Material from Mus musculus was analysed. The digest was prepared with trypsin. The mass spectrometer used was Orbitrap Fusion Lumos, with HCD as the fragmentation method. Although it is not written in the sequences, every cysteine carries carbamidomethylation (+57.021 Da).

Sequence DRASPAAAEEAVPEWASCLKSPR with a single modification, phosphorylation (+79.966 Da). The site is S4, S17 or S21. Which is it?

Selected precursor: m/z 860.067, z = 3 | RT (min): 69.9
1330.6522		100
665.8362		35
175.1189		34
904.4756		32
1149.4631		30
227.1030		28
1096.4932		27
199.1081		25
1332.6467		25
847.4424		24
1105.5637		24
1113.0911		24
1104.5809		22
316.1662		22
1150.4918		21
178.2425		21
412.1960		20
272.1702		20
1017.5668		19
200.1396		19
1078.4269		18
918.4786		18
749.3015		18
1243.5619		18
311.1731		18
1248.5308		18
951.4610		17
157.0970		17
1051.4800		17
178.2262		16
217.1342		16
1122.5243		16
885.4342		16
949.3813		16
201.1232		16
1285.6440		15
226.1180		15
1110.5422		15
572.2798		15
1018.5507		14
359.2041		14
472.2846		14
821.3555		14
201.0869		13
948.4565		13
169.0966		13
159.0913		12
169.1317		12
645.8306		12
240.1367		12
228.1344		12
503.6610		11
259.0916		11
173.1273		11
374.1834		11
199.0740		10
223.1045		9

It is S4, and not S17, that fits y11(2+) at 665.8362, b11 at 1149.4631 and y11 at 1330.6522. A modification at S4 accounts for y11(2+) at 665.8362, b11 at 1149.4631 and y11 at 1330.6522, whereas one at S21 does not. Result: site S4, DRAS(ph)PAAAEEAVPEWASCLKSPR.

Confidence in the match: confident
Fragment assignments: y11 (1330.6522) | y11(2+) (665.8362) | y1 (175.1189) | b11 (1149.4631) | y7 (847.4424) | y9 (1104.5809) | b4-H3PO4 (412.1960) | y2 (272.1702) | b10 (1078.4269) | y8 (918.4786) | b7 (749.3015) | int(PAAA) (311.1731) | b12 (1248.5308) | b11-H3PO4 (1051.4800) | b9 (949.3813) | y3 (359.2041) | imm. W (159.0913) | int(PAA) (240.1367)